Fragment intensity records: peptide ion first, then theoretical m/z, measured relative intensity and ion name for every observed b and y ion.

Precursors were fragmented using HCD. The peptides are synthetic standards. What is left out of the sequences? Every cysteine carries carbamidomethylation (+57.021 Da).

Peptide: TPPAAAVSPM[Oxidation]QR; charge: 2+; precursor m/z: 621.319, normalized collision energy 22
<peaks>
175.119=1.5 <y1>
199.108=59.2 <b2>
296.160=5.0 <b3>
367.198=14.4 <b4>
438.235=25.8 <b5>
509.272=24.3 <b6>
522.269=100.0 <y10 2+>
547.266=24.2 <y4>
570.795=80.4 <y11 2+>
608.340=38.6 <b7>
634.298=60.4 <y5>
695.372=13.1 <b8>
733.366=33.4 <y6>
804.403=32.4 <y7>
875.440=19.6 <y8>
946.477=11.0 <y9>
1043.530=91.5 <y10>
1067.519=0.7 <b11>
</peaks>

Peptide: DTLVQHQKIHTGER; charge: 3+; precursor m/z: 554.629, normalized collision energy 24
<peaks>
175.119=12.1 <y1>
217.082=24.6 <b2>
300.148=14.1 <y5 2+>
330.166=27.1 <b3>
356.690=8.4 <y6 2+>
361.183=6.2 <y3>
420.738=8.0 <y7 2+>
429.234=19.2 <b4>
462.231=18.8 <y4>
475.756=8.7 <b8 2+>
484.767=12.2 <y8 2+>
532.298=15.8 <b9 2+>
553.297=59.9 <y9 2+>
599.290=23.5 <y5>
600.828=24.3 <b10 2+>
617.326=67.1 <y10 2+>
651.352=4.8 <b11 2+>
666.860=100.0 <y11 2+>
694.352=6.0 <b6>
712.374=7.4 <y6>
723.402=75.2 <y12 2+>
744.384=12.0 <b13 2+>
822.410=5.9 <b7>
840.469=4.9 <y7>
950.505=5.7 <b8>
1063.589=4.8 <b9>
</peaks>

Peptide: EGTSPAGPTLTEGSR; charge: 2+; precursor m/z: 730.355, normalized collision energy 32
<peaks>
175.119=2.3 <y1>
187.071=4.8 <b2>
288.119=7.5 <b3>
319.172=11.7 <y3>
375.151=3.9 <b4>
430.727=5.1 <y8 2+>
448.215=6.7 <y4>
459.238=4.0 <y9 2+>
543.283=69.0 <y11 2+>
549.263=18.4 <y5>
586.799=16.1 <y12 2+>
600.262=2.2 <b7>
662.347=6.9 <y6>
763.394=3.9 <y7>
860.447=51.0 <y8>
917.469=81.8 <y9>
988.506=35.2 <y10>
1085.559=100.0 <y11>
1172.591=11.9 <y12>
1273.638=0.9 <y13>
</peaks>

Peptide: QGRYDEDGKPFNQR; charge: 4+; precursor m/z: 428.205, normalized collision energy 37
<peaks>
175.119=16.8 <y1>
253.130=0.9 <b4 2+>
303.178=8.6 <y2>
331.174=10.5 <y5 2+>
342.188=1.8 <b3>
395.222=1.1 <y6 2+>
417.220=22.8 <y3>
423.733=1.0 <y7 2+>
481.246=0.8 <y8 2+>
505.252=7.4 <b4>
564.289=31.7 <y4>
620.279=1.1 <b5>
661.342=100.0 <y5>
749.321=1.2 <b6>
846.458=1.1 <y7>
921.370=3.4 <b8>
</peaks>

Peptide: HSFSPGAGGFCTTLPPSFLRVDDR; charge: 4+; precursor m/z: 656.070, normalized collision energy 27
<peaks>
175.119=13.6 <y1>
225.098=4.9 <b2>
290.146=19.1 <y2>
342.659=2.8 <b7 2+>
371.169=7.5 <b8 2+>
372.167=2.5 <b3>
399.680=7.8 <b9 2+>
401.216=9.6 <y10 3+>
459.199=6.6 <b4>
473.214=8.0 <b10 2+>
552.793=3.5 <y9 2+>
553.230=7.7 <b11 2+>
559.619=5.2 <y14 3+>
601.320=100.0 <y10 2+>
613.273=6.0 <b6>
657.862=24.0 <y11 2+>
684.310=10.1 <b7>
708.386=35.4 <y12 2+>
741.331=6.6 <b8>
758.910=42.6 <y13 2+>
798.353=35.2 <b9>
838.925=36.2 <y14 2+>
945.421=18.8 <b10>
1105.452=2.8 <b11>
1307.547=2.1 <b13>
</peaks>